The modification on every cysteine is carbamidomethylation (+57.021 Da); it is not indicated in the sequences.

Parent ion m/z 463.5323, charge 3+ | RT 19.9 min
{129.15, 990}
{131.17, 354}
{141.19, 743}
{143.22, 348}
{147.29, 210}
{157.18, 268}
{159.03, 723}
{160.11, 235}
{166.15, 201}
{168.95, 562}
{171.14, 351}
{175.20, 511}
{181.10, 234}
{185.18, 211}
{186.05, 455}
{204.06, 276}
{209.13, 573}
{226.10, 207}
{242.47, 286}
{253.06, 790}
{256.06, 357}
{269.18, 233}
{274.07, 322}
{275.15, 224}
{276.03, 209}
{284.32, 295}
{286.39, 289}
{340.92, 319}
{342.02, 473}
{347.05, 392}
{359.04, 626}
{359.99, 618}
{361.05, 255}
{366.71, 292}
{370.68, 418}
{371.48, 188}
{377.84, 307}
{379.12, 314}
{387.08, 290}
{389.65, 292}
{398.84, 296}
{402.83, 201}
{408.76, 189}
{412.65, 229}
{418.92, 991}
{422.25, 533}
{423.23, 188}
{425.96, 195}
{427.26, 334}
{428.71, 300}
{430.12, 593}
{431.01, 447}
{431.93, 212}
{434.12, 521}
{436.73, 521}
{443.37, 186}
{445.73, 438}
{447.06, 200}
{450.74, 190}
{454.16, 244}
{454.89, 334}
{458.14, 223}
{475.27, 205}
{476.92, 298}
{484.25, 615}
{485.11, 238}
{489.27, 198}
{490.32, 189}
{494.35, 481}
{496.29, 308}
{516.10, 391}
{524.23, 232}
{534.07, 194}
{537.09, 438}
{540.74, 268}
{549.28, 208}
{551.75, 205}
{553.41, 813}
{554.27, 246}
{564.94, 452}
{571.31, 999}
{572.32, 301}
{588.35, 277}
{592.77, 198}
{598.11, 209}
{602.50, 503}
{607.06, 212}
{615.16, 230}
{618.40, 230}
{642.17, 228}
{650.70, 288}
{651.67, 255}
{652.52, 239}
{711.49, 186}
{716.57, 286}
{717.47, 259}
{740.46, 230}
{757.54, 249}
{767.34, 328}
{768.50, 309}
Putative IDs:
* ANTDDDWSHATR, 99%
Modifications: none
Calculated mass: 1387.5753 Da
Share of listed intensity explained: 18%
Bond coverage: 9 of 11
Measured neutral mass: 1387.575 Da
Explained peaks:
571.31 → y5
159.03 → immonium W
484.25 → y4
436.73 → y7^2
175.20 → y1
602.50 → y10^2
494.35 → y8^2
186.05 → b2
347.05 → y3
379.12 → y6^2
572.32 → y5 iso1
485.11 → y4 iso1
551.75 → y9^2

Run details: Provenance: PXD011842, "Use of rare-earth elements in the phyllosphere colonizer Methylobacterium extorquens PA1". Organism: Methylorubrum extorquens PA1. Recorded for this sample: strain: PA1; material: bacterial cells. Digestion of the proteins employed trypsin. Data were collected with HCD fragmentation on Orbitrap Fusion. MS2 resolution: low (0.5 m/z tolerance).